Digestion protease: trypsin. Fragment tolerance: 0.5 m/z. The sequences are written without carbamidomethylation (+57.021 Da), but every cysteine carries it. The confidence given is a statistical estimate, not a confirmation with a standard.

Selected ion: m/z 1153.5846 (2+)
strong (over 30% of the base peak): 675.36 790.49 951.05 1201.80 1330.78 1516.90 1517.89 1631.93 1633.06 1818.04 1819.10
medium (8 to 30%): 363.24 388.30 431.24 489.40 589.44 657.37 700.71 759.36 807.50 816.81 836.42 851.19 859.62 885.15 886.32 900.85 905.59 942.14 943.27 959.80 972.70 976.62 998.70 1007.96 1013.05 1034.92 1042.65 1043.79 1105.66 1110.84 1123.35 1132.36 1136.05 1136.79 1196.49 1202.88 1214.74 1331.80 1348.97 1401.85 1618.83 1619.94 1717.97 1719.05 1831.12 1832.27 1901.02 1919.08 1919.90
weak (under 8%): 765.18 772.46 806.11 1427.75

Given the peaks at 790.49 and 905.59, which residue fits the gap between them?
Observed 115.10, residue mass 115.03, matched to aspartate (D).

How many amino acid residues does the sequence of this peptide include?
Its length is 21 residues.

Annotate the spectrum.
ion	m/z
b3	363.24
y4	388.30
y5	489.40
b5	589.44
y8-H2O	772.46
y8	790.49
y16^2+	859.62
y9	905.59
y18^2+	972.70
y10	976.62
y11	1105.66
b10	1201.80
b10 M+1	1202.88
b11	1330.78
b11 M+1	1331.80
b12	1401.85
b13	1516.90
b13 M+1	1517.89
y15	1618.83
y15 M+1	1619.94
b14	1631.93
b14 M+1	1633.06
y16	1717.97
b15	1719.05
b16	1818.04
b16 M+1	1819.10
y17	1831.12
y17 M+1	1832.27
b17-H2O	1901.02
b17	1919.08
b17 M+1	1919.90

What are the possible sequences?
YQALLVNRNEEADDSVTIAGK
Conf.: firm

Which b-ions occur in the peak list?
b3, b5, b10, b11, b12, b13, b14, b15, b16 and b17.

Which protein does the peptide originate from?
Diaminopimelate decarboxylase (lysA, A0A0H3KCP4), residues 327 to 347.